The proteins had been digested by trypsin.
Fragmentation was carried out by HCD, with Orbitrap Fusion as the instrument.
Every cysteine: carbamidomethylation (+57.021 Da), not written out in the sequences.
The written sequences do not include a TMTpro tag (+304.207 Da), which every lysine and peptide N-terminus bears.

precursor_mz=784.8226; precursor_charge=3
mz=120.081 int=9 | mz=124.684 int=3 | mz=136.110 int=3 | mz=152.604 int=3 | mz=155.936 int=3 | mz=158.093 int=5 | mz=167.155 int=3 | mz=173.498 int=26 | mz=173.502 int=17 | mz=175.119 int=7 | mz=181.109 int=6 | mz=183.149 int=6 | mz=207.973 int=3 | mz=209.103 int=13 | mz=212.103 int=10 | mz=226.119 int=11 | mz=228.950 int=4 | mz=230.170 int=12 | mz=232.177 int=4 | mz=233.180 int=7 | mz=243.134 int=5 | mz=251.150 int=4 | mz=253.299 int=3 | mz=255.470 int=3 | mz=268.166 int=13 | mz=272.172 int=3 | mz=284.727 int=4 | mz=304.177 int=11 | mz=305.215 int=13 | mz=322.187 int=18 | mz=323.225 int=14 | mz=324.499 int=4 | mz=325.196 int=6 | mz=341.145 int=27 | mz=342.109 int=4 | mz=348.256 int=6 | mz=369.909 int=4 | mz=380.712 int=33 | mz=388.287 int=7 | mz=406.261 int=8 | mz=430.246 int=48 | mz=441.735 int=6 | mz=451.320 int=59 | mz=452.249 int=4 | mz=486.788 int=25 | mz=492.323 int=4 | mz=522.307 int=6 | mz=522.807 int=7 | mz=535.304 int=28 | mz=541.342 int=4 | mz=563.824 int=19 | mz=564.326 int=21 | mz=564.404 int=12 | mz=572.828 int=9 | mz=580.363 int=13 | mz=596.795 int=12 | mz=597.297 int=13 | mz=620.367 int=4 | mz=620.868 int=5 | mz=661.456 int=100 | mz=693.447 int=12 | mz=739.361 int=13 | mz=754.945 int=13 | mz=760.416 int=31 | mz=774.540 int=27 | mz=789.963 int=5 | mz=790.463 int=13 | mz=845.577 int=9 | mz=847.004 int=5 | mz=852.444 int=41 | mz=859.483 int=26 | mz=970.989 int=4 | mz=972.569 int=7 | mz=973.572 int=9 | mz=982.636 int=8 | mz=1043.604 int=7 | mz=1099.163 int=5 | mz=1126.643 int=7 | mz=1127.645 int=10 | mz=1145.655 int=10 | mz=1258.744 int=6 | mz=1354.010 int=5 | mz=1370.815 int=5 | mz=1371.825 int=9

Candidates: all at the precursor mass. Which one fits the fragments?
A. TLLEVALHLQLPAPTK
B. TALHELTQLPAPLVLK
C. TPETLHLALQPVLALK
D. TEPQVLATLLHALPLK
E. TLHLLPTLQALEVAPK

Option D: TEPQVLATLLHALPLK. b and y ions matched in the spectrum: 2 for A, 3 for B, 3 for C, 14 for D and 3 for E.

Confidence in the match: 99%
Annotation:
  661.456 y3
  451.320 y1
  760.416 b4
  535.304 b2
  774.540 y4
  859.483 b5
  322.187 int. LHA
  305.215 intact tag
  564.404 y2
  845.577 y5
  973.572 b6 iso1
  982.636 y6
  406.261 b1
  972.569 b6
  1126.643 b8-H2O
  1043.604 b7
  1370.815 b10
  789.963 b12++